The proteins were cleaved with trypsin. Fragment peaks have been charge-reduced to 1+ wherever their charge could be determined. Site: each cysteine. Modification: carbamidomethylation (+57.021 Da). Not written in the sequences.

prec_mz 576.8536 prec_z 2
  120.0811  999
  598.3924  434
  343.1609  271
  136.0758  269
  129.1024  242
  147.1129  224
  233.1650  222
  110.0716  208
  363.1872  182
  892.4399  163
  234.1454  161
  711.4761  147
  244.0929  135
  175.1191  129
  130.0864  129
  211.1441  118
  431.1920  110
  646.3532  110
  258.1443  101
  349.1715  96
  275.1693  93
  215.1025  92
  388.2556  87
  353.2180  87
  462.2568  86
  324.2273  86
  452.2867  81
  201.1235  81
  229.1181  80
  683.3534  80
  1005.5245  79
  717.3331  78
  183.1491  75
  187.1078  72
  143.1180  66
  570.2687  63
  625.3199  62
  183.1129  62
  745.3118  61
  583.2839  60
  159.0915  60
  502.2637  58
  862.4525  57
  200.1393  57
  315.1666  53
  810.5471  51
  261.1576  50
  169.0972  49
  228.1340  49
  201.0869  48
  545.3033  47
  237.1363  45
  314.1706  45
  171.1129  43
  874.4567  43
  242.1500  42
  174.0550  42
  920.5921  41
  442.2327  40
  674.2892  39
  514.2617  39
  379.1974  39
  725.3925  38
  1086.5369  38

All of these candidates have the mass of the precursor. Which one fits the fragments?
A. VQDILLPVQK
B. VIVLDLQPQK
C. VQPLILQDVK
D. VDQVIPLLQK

The answer is D, VDQVIPLLQK.

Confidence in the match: 99%
Interpreted peaks:
* 147.1129 = y1
* 275.1693 = y2
* 388.2556 = y3
* 598.3924 = y5
* 711.4761 = y6
* 810.5471 = y7
* 215.1025 = b2
* 343.1609 = b3
* 442.2327 = b4
* 129.1024 = y1-H2O
* 130.0864 = y1-NH3
* 258.1443 = y2-NH3
* 187.1078 = a2
* 315.1666 = a3
* 324.2273 = IPL internal
* 452.2867 = PLLQ internal